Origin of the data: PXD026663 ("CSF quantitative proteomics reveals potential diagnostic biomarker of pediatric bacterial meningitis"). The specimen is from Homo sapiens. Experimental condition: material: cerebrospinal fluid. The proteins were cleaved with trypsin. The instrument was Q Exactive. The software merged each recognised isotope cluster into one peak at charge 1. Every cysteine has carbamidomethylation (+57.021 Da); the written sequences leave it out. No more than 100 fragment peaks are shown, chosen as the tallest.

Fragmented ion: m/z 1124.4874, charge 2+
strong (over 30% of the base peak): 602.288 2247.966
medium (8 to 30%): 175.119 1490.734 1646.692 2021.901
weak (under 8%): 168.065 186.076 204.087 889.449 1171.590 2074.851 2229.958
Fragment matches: y1 +R (175.119), y5 (602.288), y14 (1490.734), y19 (2021.901), b16 (1646.692), parent (2247.966)
Peptide: [Gln->pyro-Glu]-QDACQGDSGGVFAVRDPNTDR (0.60)
Measured neutral mass: 2246.960 Da